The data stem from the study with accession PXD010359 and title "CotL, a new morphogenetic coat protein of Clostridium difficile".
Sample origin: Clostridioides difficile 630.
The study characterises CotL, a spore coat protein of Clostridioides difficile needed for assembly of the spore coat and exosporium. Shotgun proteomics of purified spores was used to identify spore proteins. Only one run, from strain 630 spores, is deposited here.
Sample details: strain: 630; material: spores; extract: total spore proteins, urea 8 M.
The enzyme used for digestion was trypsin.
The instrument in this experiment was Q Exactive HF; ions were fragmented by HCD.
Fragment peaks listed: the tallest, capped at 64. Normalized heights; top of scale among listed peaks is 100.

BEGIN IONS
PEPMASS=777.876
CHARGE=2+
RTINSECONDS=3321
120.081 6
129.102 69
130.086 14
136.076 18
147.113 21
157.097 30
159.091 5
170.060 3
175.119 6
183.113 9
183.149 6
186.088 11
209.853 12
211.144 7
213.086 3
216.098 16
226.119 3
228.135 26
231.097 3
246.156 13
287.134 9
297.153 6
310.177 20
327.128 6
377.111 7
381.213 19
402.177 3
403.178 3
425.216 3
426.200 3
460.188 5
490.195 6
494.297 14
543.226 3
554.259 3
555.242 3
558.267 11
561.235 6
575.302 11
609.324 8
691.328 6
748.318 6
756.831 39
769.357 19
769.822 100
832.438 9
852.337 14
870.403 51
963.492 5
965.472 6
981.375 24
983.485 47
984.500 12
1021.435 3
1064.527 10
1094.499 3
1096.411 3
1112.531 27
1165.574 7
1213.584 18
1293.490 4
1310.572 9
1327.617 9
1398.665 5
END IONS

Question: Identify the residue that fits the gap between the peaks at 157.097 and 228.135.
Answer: Taking the difference yields 71.038, in agreement with alanine (A), residue mass 71.037.

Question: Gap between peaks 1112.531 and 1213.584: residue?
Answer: Between the peaks lies a gap of 101.053, matching threonine (T), for which the residue mass is 101.048.

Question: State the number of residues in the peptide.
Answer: 14 residues in total.

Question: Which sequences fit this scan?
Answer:
1. GVANTELTC(cam)DLAYK: 99%

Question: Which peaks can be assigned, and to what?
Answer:
129.102  a2
130.086  y1-NH3
136.076  imm Y
147.113  y1
157.097  b2
186.088  AN internal
213.086  TE-H2O internal
216.098  NT internal
228.135  b3
231.097  TE internal
287.134  ANT internal
310.177  y2
377.111  TC(cam)D internal
381.213  y3
425.216  b5-H2O
426.200  b5-NH3
460.188  C(cam)DLA internal
490.195  LTC(cam)D internal
494.297  y4
554.259  b6-H2O
555.242  b6-NH3
609.324  y5
691.328  y12-NH3 2+
769.357  y6
870.403  y7
965.472  y8-H2O
983.485  y8
1112.531  y9
1213.584  y10
1327.617  y11
1398.665  y12